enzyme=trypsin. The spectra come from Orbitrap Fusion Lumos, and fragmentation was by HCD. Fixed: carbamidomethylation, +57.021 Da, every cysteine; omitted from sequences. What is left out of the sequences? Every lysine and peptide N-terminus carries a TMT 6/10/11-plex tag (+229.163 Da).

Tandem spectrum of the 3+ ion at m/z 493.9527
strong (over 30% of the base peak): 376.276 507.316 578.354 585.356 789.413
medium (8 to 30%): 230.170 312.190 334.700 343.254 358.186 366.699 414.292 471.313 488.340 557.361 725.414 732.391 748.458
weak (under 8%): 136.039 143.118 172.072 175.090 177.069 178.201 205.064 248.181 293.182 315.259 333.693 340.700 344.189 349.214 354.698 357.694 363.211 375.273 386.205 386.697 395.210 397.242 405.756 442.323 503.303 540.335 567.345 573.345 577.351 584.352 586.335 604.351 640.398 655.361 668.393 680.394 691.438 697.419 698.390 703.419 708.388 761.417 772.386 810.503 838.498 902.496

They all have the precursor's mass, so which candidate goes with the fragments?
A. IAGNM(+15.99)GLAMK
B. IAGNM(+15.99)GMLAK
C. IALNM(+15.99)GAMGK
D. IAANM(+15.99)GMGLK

A, i.e. IAGNM(+15.99)GLAMK. Matching the b and y ions to the spectrum gives 12 for A, 9 for B, 3 for C and 3 for D.

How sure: 0.99
Annotation: {"internal-GN": 172.07, "internal-M(+15.99)G-CO": 177.07, "internal-M(+15.99)G": 205.06, "whole tag": 230.17, "a1": 315.26, "b1": 343.25, "y1": 376.28, "b2": 414.29, "b3": 471.31, "y2": 507.32, "a4": 557.36, "b4-H2O": 567.35, "y3": 578.35, "b4": 585.36, "b5-CH4SO": 668.39, "y4": 691.44, "b6-CH4SO": 725.41, "b5": 732.39, "y5": 748.46, "a6": 761.42, "b6-NH3": 772.39, "b6": 789.41, "b7-CH4SO": 838.50, "b7": 902.50}